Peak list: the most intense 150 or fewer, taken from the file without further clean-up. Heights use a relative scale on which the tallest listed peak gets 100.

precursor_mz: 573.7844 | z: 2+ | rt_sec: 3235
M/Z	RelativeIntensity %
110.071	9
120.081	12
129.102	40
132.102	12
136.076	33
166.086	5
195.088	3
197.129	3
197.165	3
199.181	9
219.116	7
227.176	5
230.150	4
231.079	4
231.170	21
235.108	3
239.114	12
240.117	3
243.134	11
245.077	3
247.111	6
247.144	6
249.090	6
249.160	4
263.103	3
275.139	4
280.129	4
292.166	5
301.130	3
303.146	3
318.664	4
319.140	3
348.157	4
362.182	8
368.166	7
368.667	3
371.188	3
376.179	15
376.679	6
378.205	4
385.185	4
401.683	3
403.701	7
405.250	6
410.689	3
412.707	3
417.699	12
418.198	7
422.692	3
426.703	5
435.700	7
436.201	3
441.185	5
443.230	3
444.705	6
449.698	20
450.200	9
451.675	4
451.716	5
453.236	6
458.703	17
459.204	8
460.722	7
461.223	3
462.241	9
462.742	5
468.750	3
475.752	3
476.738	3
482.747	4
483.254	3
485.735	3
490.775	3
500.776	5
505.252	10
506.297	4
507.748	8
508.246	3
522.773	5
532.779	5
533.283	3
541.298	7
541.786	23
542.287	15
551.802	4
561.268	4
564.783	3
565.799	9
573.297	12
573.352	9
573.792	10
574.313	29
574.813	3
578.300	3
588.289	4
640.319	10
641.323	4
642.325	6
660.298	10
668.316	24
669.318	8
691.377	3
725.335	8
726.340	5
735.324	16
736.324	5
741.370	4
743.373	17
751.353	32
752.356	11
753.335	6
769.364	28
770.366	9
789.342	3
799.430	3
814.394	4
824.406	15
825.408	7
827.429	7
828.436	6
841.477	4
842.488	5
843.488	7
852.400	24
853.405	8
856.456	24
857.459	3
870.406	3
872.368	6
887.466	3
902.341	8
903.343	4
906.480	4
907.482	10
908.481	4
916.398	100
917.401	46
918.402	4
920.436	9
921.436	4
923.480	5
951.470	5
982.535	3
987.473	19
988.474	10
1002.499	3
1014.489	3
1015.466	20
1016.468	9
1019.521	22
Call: YRNAYTM(ox)VL
Confidence: 99%
Calculated mass: 1145.5539 Da
Explained intensity: 45%
Bonds covered: 5 of 8
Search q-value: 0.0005
Taxon: Homo sapiens
Fragment ions:
m/z 916.398: b7
m/z 917.401: b7 M+1
m/z 136.076: imm(Y)
m/z 751.353: b6-H2O
m/z 769.364: b6
m/z 852.400: b7-CH4SO
m/z 668.316: b5
m/z 541.786: parent-CH4SO²⁺
m/z 231.170: y2
m/z 1015.466: b8
m/z 449.698: b7-H2O²⁺
m/z 987.473: a8
m/z 458.703: b7²⁺
m/z 542.287: parent-CH4SO²⁺ M+1
m/z 376.179: b6-H2O²⁺
m/z 132.102: y1
m/z 752.356: b6-H2O M+1
m/z 988.474: a8 M+1
m/z 505.252: b4
m/z 640.319: a5
m/z 770.366: b6 M+1
m/z 1016.468: b8 M+1
m/z 450.200: internal NAYT
m/z 853.405: b7-CH4SO M+1
m/z 459.204: b7²⁺ M+1
m/z 669.318: b5 M+1
m/z 376.679: b6-H2O²⁺ M+1
m/z 951.470: b8-CH4SO
m/z 348.157: internal TM(ox)V
m/z 378.205: y3
m/z 641.323: a5 M+1
m/z 918.402: b7 M+2
m/z 385.185: b6²⁺
m/z 741.370: a6
m/z 564.783: parent-H2O²⁺
m/z 303.146: b2-NH3
Looks chimeric with: KYITKSFNF (2+), giving y1 166.086, y2 280.129, b2 292.166, b3 405.250, b4 506.297, y5 642.325, y6 743.373, y7 856.456, b8 982.535, y8 1019.521

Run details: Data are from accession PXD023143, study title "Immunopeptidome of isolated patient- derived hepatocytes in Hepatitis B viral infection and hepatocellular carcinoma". Organism(s): Homo sapiens. No digest: the peptides were measured without adding a protease. Spectra were acquired by HCD fragmentation; the instrument was Orbitrap Fusion Lumos.